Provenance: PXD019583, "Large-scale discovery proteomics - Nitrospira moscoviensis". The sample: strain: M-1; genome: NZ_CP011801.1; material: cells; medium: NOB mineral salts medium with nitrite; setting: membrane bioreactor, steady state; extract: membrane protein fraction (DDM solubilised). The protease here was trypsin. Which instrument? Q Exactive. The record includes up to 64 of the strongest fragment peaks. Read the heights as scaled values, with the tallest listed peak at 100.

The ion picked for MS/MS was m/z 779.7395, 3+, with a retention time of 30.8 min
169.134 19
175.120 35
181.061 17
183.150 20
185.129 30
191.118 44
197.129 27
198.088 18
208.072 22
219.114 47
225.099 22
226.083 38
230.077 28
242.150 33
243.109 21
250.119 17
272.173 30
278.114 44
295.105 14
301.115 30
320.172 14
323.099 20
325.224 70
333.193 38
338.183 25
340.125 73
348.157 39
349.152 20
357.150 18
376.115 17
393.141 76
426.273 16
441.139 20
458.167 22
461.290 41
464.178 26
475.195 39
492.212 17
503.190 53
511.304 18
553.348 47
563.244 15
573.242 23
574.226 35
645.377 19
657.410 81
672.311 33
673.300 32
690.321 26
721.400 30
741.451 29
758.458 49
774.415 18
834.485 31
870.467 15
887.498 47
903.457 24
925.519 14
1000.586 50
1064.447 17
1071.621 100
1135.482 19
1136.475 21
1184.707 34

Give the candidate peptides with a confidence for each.
QNNYAVYNDAIAIETPVKWK
Estimated confidence: 99%
Competing matches: n/a

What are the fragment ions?
int(PV-CO) (169.134); int(AI) (185.129); int(PV) (197.129); b2-H2O (225.099); b2-NH3 (226.083); int(ND) (230.077); b2 (243.109); int(NY-CO) (250.119); int(NY) (278.114); int(NDA) (301.115); int(PVK) (325.224); y2 (333.193); b3-NH3 (340.125); int(NYA) (349.152); b3 (357.150); int(YND) (393.141); int(TPVK) (426.273); y3 (461.290); int(YNDA) (464.178); int(VYND) (492.212); b4-NH3 (503.190); int(PVKW) (511.304); b5-H2O (573.242); b5-NH3 (574.226); y5 (657.410); b6-H2O (672.311); b6-NH3 (673.300); b6 (690.321); y6 (758.458); y7-NH3 (870.467); y7 (887.498); y8 (1000.586); b9-H2O (1064.447); y9 (1071.621); b10-H2O (1135.482); b10-NH3 (1136.475); y10 (1184.707)

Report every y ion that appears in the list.
y2, y3, y5, y6, y7, y8, y9 and y10.

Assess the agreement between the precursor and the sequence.
The computed m/z is 779.7340; the error is therefore +7.1 ppm.

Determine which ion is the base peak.
m/z 1071.621 is due to y9, that is, the last 9 residues (AIETPVKWK), charge 1+.